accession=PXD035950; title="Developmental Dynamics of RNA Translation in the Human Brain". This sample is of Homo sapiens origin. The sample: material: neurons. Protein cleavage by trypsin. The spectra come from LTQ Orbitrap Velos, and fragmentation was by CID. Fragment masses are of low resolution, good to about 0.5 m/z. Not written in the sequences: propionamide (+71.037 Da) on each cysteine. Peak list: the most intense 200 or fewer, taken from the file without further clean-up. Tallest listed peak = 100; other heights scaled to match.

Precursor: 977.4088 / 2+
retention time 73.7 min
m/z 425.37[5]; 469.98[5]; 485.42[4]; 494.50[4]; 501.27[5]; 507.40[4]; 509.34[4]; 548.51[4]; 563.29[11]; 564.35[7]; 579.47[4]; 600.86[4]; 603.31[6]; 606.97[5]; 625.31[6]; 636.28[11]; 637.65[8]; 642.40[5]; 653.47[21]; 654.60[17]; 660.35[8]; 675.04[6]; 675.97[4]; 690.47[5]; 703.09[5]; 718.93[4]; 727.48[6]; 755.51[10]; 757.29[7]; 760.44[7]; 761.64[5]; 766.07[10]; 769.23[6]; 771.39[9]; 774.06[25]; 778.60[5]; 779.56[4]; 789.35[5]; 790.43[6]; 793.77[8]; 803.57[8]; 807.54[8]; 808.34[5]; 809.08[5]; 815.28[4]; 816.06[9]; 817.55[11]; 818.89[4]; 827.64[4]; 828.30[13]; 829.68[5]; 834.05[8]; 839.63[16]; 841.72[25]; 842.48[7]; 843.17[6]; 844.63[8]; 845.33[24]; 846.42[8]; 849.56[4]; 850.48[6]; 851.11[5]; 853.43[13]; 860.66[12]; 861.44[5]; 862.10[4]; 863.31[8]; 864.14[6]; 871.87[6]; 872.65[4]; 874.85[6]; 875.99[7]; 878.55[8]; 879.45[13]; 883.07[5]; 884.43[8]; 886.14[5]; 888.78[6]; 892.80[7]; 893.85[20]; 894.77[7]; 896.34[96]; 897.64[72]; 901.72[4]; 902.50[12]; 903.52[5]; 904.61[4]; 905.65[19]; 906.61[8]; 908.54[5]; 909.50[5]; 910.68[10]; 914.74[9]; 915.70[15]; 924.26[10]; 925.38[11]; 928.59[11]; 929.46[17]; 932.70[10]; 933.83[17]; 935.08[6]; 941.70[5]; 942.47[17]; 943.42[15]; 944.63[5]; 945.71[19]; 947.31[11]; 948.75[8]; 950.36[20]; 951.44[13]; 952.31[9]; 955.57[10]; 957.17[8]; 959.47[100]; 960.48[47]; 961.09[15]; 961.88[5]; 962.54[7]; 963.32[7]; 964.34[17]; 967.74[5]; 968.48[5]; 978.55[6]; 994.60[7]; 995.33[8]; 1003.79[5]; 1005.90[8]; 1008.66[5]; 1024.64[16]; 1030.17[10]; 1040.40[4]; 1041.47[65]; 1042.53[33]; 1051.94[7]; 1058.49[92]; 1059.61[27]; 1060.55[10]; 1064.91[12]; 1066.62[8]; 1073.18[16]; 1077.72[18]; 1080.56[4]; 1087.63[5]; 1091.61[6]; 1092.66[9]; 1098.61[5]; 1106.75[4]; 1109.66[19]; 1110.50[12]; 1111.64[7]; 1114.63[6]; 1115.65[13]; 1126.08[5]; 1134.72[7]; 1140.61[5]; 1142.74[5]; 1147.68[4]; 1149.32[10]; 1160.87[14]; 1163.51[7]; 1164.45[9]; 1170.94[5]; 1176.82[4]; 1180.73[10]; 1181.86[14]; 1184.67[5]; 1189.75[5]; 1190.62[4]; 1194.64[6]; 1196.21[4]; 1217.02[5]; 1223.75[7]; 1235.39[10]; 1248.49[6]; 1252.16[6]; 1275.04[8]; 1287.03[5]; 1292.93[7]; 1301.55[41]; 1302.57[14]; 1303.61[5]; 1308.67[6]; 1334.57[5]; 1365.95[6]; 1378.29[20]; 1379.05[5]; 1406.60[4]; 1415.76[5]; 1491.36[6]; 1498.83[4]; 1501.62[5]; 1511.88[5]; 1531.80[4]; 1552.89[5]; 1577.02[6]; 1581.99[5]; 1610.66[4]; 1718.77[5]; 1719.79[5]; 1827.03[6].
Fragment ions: [(425.37, "y4+"), (636.28, "y6-NH3+"), (653.47, "y6+"), (757.29, "b6-NH3+"), (828.30, "b7-NH3+"), (839.63, "y7+"), (845.33, "b7+"), (846.42, "b7+ isotope"), (879.45, "y8-NH3+"), (896.34, "y8+"), (942.47, "b8-NH3+"), (959.47, "b8+"), (960.48, "b8+ isotope"), (995.33, "y9+"), (1040.40, "b9-H2O+"), (1041.47, "b9-NH3+"), (1042.53, "b9-NH3+ isotope"), (1058.49, "b9+"), (1059.61, "b9+ isotope"), (1091.61, "y10-H2O+"), (1109.66, "y10+"), (1110.50, "y10+ isotope"), (1115.65, "b10+"), (1180.73, "y11+"), (1301.55, "b11+"), (1302.57, "b11+ isotope"), (1415.76, "b12+")]
Plausible peptides:
* YYDM(+15.99)NAANVGWNNSTFA [likely, 80%]
* another sequence or form [long shot, 20%]
Measured neutral mass: 1952.803 Da